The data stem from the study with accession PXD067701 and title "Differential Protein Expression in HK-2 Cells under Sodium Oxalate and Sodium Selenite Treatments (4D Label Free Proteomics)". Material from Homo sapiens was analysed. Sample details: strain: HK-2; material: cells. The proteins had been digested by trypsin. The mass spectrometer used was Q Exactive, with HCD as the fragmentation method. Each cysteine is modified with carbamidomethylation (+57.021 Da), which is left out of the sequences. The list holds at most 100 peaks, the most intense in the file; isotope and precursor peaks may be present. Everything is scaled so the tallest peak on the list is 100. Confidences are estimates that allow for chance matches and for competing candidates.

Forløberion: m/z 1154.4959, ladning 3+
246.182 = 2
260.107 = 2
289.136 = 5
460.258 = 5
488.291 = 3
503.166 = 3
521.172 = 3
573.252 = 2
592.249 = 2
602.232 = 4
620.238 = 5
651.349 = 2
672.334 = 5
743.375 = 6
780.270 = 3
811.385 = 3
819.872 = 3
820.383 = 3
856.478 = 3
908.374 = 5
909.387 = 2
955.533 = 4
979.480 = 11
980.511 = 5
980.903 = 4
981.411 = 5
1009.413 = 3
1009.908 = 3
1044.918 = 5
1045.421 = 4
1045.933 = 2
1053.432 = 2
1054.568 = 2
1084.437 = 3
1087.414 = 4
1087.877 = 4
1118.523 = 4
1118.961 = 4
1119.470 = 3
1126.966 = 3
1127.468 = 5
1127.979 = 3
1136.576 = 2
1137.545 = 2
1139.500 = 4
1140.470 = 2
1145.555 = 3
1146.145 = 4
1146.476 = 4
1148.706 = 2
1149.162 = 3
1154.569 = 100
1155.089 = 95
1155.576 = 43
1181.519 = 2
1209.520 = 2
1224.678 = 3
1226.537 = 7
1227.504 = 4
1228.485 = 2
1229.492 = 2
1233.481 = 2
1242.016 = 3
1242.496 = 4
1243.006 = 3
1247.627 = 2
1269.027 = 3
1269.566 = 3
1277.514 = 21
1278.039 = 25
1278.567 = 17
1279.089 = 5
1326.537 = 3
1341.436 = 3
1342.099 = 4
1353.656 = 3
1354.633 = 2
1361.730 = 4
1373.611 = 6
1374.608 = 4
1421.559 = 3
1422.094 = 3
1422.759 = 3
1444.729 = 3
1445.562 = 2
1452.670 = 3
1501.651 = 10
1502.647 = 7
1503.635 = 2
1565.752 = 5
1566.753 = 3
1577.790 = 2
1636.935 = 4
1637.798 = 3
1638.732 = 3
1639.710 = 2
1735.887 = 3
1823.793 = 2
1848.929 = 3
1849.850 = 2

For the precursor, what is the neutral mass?
By the relation M = (m/z − 1.00728) × 3, M is 3460.466 Da.

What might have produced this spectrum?
* SDGTCVCKPGFGGPNCEHGAFSCPACYNQVK: 0.99

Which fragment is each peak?
y2 at 246.18; y4 at 488.29; b5-H2O at 503.17; b5 at 521.17; a6 at 592.25; b6-H2O at 602.23; b6 at 620.24; y5 at 651.35; b7 at 780.27; y6 at 811.39; y14++ at 819.87; b8 at 908.37; y8 at 979.48; b18++ at 980.90; b18++ 13C at 981.41; b19++ at 1009.41; b19++ 13C at 1009.91; b20++ at 1044.92; b20++ 13C at 1045.42; y20++ at 1126.97; y20++ 13C at 1127.47; y20++ 13C2 at 1127.98; y9 at 1139.50; a11 at 1181.52; b11 at 1209.52; y10 at 1226.54; b23++ at 1242.02; y23-NH3++ at 1269.03; y23++ at 1277.51; y11 at 1373.61; y11 13C at 1374.61; y13 at 1501.65; y13 13C at 1502.65; y14 at 1638.73